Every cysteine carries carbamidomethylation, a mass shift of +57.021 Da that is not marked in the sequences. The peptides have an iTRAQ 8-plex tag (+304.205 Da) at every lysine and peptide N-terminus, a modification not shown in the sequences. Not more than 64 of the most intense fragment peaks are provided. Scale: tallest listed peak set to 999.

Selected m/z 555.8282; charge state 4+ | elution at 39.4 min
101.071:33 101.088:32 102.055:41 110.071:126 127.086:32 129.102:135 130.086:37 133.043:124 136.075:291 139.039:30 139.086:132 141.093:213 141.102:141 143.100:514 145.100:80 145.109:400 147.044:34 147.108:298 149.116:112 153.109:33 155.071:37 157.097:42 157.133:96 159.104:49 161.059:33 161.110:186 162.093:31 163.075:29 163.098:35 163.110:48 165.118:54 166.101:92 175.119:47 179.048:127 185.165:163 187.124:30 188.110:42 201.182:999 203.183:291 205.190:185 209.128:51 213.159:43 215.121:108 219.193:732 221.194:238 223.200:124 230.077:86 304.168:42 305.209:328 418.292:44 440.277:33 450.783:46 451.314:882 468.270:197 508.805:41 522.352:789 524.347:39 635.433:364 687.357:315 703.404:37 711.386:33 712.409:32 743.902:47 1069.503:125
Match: YKDNEDIVIAK, 0.99
PTMs: only the fixed ones
Matched intensity: 33%
Bonds covered: 7 of 10
Protein match: Protein disulfide-isomerase (Pdi, P54399)
Peaks accounted for: 102.06: E immonium; 136.08: Y immonium; 305.21: intact tag; 440.28: a1; 450.78: b2++; 451.31: y1; 468.27: b1; 522.35: y2; 635.43: y3; 687.36: b6++; 743.90: b7++

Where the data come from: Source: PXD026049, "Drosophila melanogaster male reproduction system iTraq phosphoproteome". The sample was sourced from Drosophila melanogaster. The digest was prepared with trypsin. The peptide ions were fragmented by HCD; the mass spectrometer was Q Exactive HF.